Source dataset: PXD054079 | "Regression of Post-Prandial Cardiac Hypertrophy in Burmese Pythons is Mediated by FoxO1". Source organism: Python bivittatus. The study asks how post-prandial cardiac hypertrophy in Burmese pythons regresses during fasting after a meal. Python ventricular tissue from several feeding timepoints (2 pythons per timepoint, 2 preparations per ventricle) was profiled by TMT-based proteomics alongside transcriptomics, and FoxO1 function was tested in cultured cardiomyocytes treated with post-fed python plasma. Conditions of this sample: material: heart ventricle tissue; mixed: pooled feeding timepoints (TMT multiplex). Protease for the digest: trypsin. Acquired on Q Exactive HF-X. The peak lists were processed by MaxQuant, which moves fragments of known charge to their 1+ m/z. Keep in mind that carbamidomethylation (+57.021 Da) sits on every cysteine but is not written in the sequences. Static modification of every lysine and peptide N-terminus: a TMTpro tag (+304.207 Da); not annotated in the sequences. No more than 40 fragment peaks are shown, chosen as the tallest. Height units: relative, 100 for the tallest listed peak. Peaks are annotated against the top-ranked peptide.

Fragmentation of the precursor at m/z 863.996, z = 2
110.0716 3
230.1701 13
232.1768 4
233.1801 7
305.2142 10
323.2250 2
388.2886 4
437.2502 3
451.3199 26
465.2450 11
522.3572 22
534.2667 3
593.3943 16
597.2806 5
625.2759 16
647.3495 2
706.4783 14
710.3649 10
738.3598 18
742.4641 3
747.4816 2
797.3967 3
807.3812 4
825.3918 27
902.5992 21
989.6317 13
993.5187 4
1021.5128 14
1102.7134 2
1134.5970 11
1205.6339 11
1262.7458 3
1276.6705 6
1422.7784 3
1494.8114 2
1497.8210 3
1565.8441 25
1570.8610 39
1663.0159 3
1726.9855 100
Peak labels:
* 1726.9855 = p+
* 825.3918 = b4+
* 451.3199 = y1+
* 522.3572 = y2+
* 902.5992 = y6+
* 738.3598 = b3+
* 593.3943 = y3+
* 625.2759 = b2+
* 706.4783 = y4+
* 1021.5128 = b6+
* 989.6317 = y7+
* 1134.5970 = b7+
* 465.2450 = b1+
* 1205.6339 = b8+
* 305.2142 = whole tag
* 710.3649 = a3+
* 1276.6705 = b9+
* 597.2806 = a2+
* 807.3812 = b4-H2O+
* 993.5187 = a6+
* 1262.7458 = y9+
* 797.3967 = a4+
* 437.2502 = a1+
* 1102.7134 = y8+
Best candidate: CCISPVLAAK - 99%
PTMs: only the fixed ones; Chemical formula: C63[13C]14H133N15[15N]4O20S2; From protein: ES1 protein homolog, mitochondrial (GATD3A, A0A9F2PMT1); Species: Python bivittatus; Observed mass: 1725.977 Da